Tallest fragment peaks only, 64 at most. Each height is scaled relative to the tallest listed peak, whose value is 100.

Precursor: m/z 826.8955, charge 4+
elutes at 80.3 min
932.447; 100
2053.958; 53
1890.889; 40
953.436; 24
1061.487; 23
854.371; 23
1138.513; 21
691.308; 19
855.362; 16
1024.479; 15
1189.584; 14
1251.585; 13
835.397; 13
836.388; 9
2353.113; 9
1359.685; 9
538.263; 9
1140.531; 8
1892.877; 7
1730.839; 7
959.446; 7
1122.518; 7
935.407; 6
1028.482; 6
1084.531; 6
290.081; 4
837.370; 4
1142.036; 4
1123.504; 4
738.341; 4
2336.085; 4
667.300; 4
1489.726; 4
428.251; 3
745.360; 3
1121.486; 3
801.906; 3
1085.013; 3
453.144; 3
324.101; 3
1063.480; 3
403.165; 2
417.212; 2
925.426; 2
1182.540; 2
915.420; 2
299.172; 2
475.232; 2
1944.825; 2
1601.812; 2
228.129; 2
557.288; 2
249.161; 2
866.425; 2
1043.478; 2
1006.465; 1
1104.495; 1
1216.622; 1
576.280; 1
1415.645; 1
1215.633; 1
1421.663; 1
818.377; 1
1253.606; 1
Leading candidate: KTNMTDYVANLYC(cam)ELEGLKEPPAEYAER - very strong, 99%
Modifications: carbamidomethylation on C13
Molecular formula: C144H222N36O49S2
Precursor mass error: +3.1 ppm
Share of listed intensity explained: 77%
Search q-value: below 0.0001
Species: Sordaria macrospora
Neutral mass: 3303.553 Da
Residues the ladder does not order: K1-M4, L15-E16, G17-L18, Y25-R28
Peak assignments: 538.263 (y4), 667.300 (y5 +E), 738.341 (y6 +A), 835.397 (y7 +P), 932.447 (y8 +P), 1061.487 (y9 +E), 1189.584 (y10 +K), 1359.685 (y12 +GL), 1601.812 (y14 +LE), 1730.839 (y15 +E), 1890.889 (y16 +C(cam)), 2053.958 (y17 +Y), 1415.645 (y24++), 475.232 (b4), 576.280 (b5 +T), 691.308 (b6 +D), 854.371 (b7 +Y), 953.436 (b8 +V), 1024.479 (b9 +A), 1138.513 (b10 +N), 1251.585 (b11 +L), 1122.518 (b19++), 818.377 (y7-NH3), 915.420 (y8-NH3), 1043.478 (y9-H2O), 1006.465 (b9-H2O), 1121.486 (b10-NH3), 290.081 (int. C(cam)E), 299.172 (int. ANL), 324.101 (int. YC(cam)), 403.165 (int. C(cam)EL), 428.251 (int. EGLK), 453.144 (int. YC(cam)E)

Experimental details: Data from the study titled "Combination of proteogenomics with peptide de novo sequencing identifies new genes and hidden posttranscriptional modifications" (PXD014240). The material is from Sordaria macrospora. The sample: strain: R19027 (wild type); genotype: wild type; genome: PRJNA391581; material: mycelium; time: 7 days; medium: BMM liquid medium; method: trypsin digestion, pH 8. Proteins were subjected to digestion with trypsin.